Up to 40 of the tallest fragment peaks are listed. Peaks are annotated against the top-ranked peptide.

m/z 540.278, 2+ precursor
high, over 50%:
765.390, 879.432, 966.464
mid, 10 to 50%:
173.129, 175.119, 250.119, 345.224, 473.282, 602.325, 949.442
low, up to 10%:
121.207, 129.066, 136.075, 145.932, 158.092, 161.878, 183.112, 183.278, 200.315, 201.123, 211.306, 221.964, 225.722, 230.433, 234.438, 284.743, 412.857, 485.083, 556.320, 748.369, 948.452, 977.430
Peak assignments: Imm-Y (136.075), y1-NH3 (158.092), a2 (173.129), y1 (175.119), b2-H2O (183.112), b2 (201.123), y3 (345.224), y4 (473.282), y5 (602.325), y6-NH3 (748.369), y6 (765.390), y7 (879.432), y8-H2O (948.452), y8-NH3 (949.442), y8 (966.464)
Proposed peptide: ISNYEQGLR
Estimated probability: 70%
Competing matches: ISNYEQGIR (30%)
I/L variants: identical fragment masses.
Measured neutral mass: 1078.541 Da

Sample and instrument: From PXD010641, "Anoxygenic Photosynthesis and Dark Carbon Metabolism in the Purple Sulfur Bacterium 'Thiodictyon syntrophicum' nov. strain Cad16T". Sample from Candidatus Thiodictyon syntrophicum str. Cad16. Recorded for this sample: strain: Cad16T; genome: GCA_002813775.1; material: cells from in situ dialysis bag culture; medium: autotrophic Pfennig's medium II; setting: Lake Cadagno chemocline, in situ. The digestion used trypsin. The peptide ions were fragmented by HCD; the mass spectrometer was Q Exactive.